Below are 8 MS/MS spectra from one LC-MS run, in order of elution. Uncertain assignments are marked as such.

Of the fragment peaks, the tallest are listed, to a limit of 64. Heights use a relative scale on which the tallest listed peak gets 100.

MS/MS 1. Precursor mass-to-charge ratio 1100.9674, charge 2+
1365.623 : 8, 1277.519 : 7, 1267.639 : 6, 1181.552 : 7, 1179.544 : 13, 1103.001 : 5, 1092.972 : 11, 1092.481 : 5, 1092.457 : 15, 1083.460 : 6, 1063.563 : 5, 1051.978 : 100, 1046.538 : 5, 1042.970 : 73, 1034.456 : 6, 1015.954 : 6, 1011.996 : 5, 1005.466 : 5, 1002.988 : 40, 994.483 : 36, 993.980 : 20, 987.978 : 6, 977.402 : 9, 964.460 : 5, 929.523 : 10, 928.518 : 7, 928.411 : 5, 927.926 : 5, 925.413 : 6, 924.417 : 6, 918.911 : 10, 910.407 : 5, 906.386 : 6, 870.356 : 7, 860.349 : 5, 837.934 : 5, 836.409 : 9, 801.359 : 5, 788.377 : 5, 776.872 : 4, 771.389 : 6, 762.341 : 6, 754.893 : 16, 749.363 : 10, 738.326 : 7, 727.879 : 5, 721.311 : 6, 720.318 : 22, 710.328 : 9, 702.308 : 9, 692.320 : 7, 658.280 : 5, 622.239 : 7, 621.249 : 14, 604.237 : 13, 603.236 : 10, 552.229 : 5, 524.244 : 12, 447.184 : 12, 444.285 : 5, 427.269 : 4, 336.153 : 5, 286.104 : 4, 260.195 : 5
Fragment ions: {"260.195": "y2 +LK", "524.244": "y4 +PS(+79.97)", "1277.519": "y10", "336.153": "b3 +TFS", "552.229": "b5 +ES", "738.326": "b7 +SV", "749.363": "y6-H3PO4", "964.460": "y8-H3PO4", "1179.544": "y10-H3PO4", "1365.623": "y11-H3PO4", "860.349": "y14-NH3²⁺", "447.184": "b4-H2O", "621.249": "b6-H2O", "720.318": "b7-H2O", "906.386": "b8-H2O", "710.328": "a7", "1051.978": "prec-H3PO4²⁺", "1092.457": "prec-NH3²⁺"}
Candidate peptides: {"TFSESSVWSQQSS(+79.97)RPS(+79.97)LK": "likely", "TFSESSVWSQQS(+79.97)SRPS(+79.97)LK": "unlikely"}
Protein's organism: Homo sapiens
Observed mass: 2199.920 Da

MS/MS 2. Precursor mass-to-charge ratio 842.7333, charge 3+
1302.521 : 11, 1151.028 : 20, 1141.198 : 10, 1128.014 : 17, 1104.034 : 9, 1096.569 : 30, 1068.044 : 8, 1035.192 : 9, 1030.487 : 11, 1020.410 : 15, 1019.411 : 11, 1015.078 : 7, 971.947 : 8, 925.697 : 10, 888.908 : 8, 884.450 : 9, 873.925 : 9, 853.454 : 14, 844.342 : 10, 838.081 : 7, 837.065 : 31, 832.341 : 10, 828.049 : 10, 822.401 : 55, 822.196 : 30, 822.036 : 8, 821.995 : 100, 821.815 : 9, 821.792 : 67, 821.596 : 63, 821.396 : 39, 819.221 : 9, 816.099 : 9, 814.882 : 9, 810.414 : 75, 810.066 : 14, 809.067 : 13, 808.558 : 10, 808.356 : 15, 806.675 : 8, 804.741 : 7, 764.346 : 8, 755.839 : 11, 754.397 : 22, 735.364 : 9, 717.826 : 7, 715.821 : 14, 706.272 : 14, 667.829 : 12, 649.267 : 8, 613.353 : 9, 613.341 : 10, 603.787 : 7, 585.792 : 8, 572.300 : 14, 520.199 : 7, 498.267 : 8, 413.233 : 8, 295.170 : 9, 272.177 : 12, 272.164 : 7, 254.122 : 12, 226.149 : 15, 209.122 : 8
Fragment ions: {"272.177": "y2 +PR", "498.267": "y4 +PE", "1096.569": "y10", "754.397": "y13²⁺ +PWK", "1151.028": "y20²⁺", "706.272": "b6", "1019.411": "b9 +SPE", "1302.521": "b11 +PW", "715.821": "b12²⁺ +K", "764.346": "b13²⁺ +P", "1128.014": "b20²⁺", "810.414": "y14-NH3²⁺", "755.839": "b13-NH3²⁺", "810.066": "prec-H3PO4³⁺", "837.065": "prec-NH3³⁺"}
Candidate peptides: {"KPS(+79.97)PSESPEPWKPFPAVSPEPR": "likely", "KPSPS(+79.97)ESPEPWKPFPAVSPEPR": "unlikely", "KPSPSES(+79.97)PEPWKPFPAVSPEPR": "unlikely"}
Protein's organism: Homo sapiens
Observed mass: 2525.178 Da

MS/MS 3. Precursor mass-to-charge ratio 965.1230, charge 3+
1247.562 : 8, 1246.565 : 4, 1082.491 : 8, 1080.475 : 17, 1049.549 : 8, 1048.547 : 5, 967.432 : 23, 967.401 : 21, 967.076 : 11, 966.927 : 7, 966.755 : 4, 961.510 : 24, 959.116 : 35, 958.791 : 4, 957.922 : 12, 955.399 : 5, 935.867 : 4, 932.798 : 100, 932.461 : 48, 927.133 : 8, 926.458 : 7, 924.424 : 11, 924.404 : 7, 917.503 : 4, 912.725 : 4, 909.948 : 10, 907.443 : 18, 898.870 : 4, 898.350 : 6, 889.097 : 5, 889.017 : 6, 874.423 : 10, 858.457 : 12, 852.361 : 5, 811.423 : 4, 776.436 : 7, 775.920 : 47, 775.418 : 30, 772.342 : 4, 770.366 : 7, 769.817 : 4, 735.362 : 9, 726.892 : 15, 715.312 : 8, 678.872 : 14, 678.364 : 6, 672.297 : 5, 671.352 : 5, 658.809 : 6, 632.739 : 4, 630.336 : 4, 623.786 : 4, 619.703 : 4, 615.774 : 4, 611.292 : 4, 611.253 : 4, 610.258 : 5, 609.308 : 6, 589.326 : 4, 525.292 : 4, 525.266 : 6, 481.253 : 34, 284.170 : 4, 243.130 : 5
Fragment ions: {"284.170": "y2 +HK", "961.510": "y9", "481.253": "y9²⁺", "1048.547": "y10 +S", "678.364": "y13²⁺ +PPL", "726.892": "y14²⁺ +P", "775.418": "y15²⁺ +P", "907.443": "y17²⁺ +PS(+79.97)", "852.361": "b7", "967.401": "b8 +D", "1080.475": "b9 +L", "769.817": "b13²⁺", "966.927": "b17²⁺", "858.457": "y17-H3PO4²⁺", "1246.565": "b11-H3PO4", "623.786": "b11-H3PO4²⁺", "672.297": "b12-H3PO4²⁺", "874.423": "b16-H3PO4²⁺", "957.922": "b17-H2O²⁺", "932.461": "prec-H3PO4³⁺", "959.116": "prec-H2O³⁺", "775.920": "y15²⁺ M+1", "932.798": "prec-H3PO4³⁺ M+1"}
Candidate peptides: {"EVHDELEDLPS(+79.97)PPPPLSPPPTTSPHK": "probable"}
Precursor mass error: -3.8 ppm
Explained intensity: 63%
Bond coverage: 9 of 25
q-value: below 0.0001
Protein's organism: Homo sapiens
Observed mass: 2892.347 Da
Residues whose order the peaks leave open: E1-E7, P10-S11, P14-L16, P18-P24, H25-K26

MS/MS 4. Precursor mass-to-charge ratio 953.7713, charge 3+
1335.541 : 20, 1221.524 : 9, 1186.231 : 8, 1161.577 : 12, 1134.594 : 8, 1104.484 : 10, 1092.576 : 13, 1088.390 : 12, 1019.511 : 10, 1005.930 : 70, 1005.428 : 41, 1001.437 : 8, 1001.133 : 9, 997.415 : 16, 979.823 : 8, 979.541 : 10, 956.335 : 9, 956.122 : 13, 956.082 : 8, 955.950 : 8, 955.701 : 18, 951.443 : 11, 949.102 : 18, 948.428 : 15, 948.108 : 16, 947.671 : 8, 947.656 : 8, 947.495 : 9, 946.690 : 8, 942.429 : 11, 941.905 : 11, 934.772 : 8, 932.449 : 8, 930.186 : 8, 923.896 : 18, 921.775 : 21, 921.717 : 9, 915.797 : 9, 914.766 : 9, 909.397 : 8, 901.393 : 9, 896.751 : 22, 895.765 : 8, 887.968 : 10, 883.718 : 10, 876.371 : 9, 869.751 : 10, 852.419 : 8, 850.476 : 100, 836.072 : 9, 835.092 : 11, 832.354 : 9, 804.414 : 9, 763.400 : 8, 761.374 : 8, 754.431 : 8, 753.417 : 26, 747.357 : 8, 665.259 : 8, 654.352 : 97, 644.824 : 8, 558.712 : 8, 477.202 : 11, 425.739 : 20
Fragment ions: {"654.352": "y6", "753.417": "y7 +V", "850.476": "y8 +P", "425.739": "y8²⁺", "1092.576": "y10 +NQ", "1161.577": "y11-H3PO4", "477.202": "b4-H2O", "948.108": "prec-NH3³⁺"}
Candidate peptides: {"TYETPPPSPGLDPTFS(+79.97)NQPVPPDAVR": "unlikely", "TYETPPPS(+79.97)PGLDPTFSNQPVPPDAVR": "unlikely", "TYET(+79.97)PPPSPGLDPTFSNQPVPPDAVR": "unlikely"}
Observed mass: 2858.292 Da

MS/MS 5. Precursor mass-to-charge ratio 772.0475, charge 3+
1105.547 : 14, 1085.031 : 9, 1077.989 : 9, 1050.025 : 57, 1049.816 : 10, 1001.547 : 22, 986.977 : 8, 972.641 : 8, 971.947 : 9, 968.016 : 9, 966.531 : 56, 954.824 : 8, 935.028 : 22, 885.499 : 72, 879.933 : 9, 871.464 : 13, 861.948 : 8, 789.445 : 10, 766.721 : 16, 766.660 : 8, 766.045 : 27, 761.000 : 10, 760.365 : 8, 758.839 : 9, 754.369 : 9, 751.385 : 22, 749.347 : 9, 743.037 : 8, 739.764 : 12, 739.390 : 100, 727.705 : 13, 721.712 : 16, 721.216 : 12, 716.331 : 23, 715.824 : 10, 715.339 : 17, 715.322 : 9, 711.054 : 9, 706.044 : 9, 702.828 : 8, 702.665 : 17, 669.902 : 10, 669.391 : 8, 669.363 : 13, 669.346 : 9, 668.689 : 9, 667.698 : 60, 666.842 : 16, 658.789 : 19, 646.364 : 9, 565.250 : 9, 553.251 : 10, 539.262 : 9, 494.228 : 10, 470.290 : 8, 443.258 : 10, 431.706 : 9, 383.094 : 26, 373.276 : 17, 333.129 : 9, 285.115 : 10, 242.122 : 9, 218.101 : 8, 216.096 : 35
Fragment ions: {"373.276": "y3 +ILK", "885.499": "y8", "443.258": "y8²⁺", "966.531": "y17²⁺", "1050.025": "y18²⁺ +S(+79.97)", "743.037": "y19³⁺ +Q", "216.096": "b2 +SQ", "383.094": "b3 +S(+79.97)", "658.789": "b11²⁺", "715.339": "b12²⁺ +L", "470.290": "y4-H2O", "1105.547": "y19-NH3²⁺", "285.115": "b3-H3PO4", "553.251": "b10-H3PO4²⁺", "739.390": "prec-H3PO4³⁺", "766.045": "prec-H2O³⁺"}
Candidate peptides: {"SQS(+79.97)PLM(+15.99)THPQILPATQDILK": "probable"}
Precursor mass error: -10.1 ppm
Explained intensity: 46%
Bond coverage: 6 of 19
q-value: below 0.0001
Protein's organism: Homo sapiens
Observed mass: 2313.121 Da
Residues whose order the peaks leave open: P4-I11, P13-D17, I18-K20

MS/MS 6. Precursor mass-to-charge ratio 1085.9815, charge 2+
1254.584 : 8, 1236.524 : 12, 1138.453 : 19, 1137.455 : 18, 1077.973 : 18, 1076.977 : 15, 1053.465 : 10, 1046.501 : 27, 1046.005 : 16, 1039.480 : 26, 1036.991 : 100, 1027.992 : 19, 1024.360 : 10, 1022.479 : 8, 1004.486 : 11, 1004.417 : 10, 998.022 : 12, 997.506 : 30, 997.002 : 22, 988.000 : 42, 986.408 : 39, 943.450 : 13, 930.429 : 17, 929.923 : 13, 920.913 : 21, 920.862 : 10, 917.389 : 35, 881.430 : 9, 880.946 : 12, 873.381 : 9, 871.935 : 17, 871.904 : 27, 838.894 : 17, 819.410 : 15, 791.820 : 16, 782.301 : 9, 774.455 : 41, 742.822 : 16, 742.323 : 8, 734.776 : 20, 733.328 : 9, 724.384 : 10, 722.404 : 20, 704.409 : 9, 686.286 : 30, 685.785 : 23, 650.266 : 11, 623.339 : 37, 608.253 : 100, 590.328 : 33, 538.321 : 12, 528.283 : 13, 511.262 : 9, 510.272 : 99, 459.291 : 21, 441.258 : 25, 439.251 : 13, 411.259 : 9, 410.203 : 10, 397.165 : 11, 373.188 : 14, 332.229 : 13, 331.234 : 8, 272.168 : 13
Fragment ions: {"331.234": "y3 +LAK", "459.291": "y4 +Q", "590.328": "y5 +M", "774.455": "y7 +AL", "1254.584": "y11", "441.258": "b5", "608.253": "b6 +S(+79.97)", "917.389": "b9 +PPD", "734.776": "b14²⁺", "920.862": "b17²⁺ +LMQ", "510.272": "b6-H3PO4", "819.410": "b9-H3PO4", "986.408": "b10-H3PO4", "650.266": "b13-H3PO4²⁺", "685.785": "b14-H3PO4²⁺", "742.323": "b15-H3PO4²⁺", "782.301": "b15-H2O²⁺", "1004.417": "b19-NH3²⁺", "1036.991": "prec-H3PO4²⁺", "1076.977": "prec-H2O²⁺", "373.188": "internal LMQ", "686.286": "b14-H3PO4²⁺ M+1"}
Candidate peptides: {"GAGVRS(+79.97)PPDS(+79.97)PTDALMQLAK": "possible", "GAGVRS(+79.97)PPDSPT(+79.97)DALMQLAK": "unlikely"}
Protein's organism: Homo sapiens
Observed mass: 2169.948 Da

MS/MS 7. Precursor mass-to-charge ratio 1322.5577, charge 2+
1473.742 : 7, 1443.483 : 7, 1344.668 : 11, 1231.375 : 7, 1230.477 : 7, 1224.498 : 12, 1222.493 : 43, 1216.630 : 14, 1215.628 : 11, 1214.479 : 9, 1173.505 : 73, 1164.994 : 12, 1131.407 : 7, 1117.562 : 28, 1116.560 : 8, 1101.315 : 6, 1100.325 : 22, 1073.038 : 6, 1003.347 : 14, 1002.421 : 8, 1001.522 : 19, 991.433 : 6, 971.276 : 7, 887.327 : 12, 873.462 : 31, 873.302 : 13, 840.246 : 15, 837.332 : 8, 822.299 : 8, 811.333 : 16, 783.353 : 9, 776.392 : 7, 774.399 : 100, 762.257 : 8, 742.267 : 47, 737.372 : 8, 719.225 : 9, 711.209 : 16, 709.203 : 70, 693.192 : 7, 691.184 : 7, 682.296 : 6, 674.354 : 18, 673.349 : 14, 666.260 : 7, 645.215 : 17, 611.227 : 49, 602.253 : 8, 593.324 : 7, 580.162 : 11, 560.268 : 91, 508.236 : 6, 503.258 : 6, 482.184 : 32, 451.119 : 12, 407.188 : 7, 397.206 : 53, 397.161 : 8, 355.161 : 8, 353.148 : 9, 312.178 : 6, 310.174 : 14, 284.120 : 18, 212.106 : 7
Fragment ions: {"310.174": "y2 +YK", "397.206": "y3 +S", "560.268": "y4 +Y", "673.349": "y5 +L", "774.399": "y6 +T", "873.462": "y7 +V", "1001.522": "y8 +Q", "1116.560": "y9 +D", "1215.628": "y10 +V", "1344.668": "y11 +E", "737.372": "y12²⁺ +E", "1222.493": "y20²⁺", "1173.505": "y20-H3PO4²⁺", "682.296": "b7-H3PO4", "762.257": "b7-H2O", "811.333": "b8-H3PO4", "284.120": "internal PGE", "451.119": "internal PGES(+79.97)", "580.162": "internal PGES(+79.97)E", "709.203": "internal PGES(+79.97)EE", "1216.630": "y10 M+1"}
Candidate peptides: {"SLPGES(+79.97)EEMMEEVDQVTLYSYK": "confident"}
Precursor mass error: -0.0 ppm
Explained intensity: 55%
Bond coverage: 12 of 21
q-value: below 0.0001
Protein's organism: Homo sapiens
Observed mass: 2643.101 Da
Residues whose order the peaks leave open: S1-L2, P3-M10, Y21-K22

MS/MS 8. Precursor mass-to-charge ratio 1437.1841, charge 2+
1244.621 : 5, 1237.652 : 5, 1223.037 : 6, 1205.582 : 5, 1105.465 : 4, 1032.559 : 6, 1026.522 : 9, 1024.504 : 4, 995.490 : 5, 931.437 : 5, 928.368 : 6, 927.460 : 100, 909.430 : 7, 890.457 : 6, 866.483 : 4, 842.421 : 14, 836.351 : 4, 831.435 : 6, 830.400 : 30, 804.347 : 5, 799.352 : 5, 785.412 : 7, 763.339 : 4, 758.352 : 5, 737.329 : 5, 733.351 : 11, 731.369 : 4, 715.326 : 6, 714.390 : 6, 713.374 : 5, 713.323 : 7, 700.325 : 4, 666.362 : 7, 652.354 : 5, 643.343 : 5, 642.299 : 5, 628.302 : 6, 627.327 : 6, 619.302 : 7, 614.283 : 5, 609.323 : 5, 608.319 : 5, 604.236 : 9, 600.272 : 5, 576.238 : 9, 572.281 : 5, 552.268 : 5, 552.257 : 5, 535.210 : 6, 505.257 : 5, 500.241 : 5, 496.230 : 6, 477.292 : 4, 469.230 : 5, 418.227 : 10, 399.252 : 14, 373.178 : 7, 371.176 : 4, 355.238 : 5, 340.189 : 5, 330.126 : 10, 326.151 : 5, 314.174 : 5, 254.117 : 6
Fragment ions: {"418.227": "y4", "505.257": "y5 +S", "733.351": "y7 +PM", "830.400": "y8 +P", "927.460": "y9 +P", "1026.522": "y10 +V", "330.126": "b3 +EAE", "627.327": "b6 +ALL", "842.421": "b8 +QS", "1244.621": "b12", "715.326": "y7-H2O", "909.430": "y9-H2O", "758.352": "y14-NH3²⁺", "496.230": "b5-H2O", "609.323": "b6-H2O", "326.151": "internal PPM", "604.236": "internal PES(+79.97)PI"}
Candidate peptides: {"EAEALLQSMGLTPES(+79.97)PIVPPPMSPSSK": "likely", "EAEALLQSMGLT(+79.97)PESPIVPPPMSPSSK": "unlikely"}
Protein's organism: Homo sapiens
Observed mass: 2872.354 Da

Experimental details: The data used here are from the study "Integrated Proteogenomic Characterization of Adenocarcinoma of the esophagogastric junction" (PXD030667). The sample was sourced from Homo sapiens. Proteogenomic study of adenocarcinoma of the esophagogastric junction (AEG), profiling the proteome and phosphoproteome of tumor tissues and paired normal adjacent tissues from 103 untreated patients. Tumor versus normal differences and proteomic subtypes of tumors were examined. Proteins were cut into peptides with trypsin. These spectra were measured on autoflex.